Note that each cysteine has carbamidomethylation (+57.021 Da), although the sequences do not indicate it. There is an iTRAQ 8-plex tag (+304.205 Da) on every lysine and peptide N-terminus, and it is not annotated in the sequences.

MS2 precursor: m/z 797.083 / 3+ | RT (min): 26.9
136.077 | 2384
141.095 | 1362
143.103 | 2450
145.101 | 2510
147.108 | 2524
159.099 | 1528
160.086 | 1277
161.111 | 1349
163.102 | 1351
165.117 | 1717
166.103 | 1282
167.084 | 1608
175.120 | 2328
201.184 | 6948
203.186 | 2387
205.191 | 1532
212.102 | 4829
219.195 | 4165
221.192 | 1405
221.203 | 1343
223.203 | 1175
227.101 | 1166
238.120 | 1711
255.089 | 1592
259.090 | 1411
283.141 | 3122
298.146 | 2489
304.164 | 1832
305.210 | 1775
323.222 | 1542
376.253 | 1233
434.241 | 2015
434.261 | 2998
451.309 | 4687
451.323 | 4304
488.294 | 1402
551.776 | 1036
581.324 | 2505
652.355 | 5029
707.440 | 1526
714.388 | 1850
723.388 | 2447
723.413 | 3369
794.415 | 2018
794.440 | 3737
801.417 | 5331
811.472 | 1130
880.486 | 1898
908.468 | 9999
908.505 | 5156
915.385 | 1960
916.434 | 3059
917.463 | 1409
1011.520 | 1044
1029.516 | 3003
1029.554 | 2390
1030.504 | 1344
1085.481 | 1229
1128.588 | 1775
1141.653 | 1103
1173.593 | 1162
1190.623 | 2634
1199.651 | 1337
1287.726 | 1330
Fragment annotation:
- 175.120: y1
- 304.164: y2
- 714.388: y6
- 801.417: y7
- 916.434: y8
- 1029.516: y9
- 1128.588: y10
- 434.261: b1
- 581.324: b2
- 652.355: b3
- 723.388: b4
- 794.440: b5
- 908.468: b6
- 1190.623: b9
- 1011.520: y9-H2O
- 1173.593: b9-NH3
- 880.486: a6
- 283.141: internal ANP
Proposed sequence: EFAAANPNAAVLDSPEAIER, probability 99%
Mods: only the fixed ones | Intensity explained: 37% | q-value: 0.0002 | Order not fixed by the main ion series: P7-A9, P15-I18

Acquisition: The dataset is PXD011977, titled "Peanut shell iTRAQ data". Species: Arachis hypogaea. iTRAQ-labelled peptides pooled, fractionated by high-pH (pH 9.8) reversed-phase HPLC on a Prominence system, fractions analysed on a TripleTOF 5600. Protease for the digest: trypsin. Instrument: TripleTOF 5600.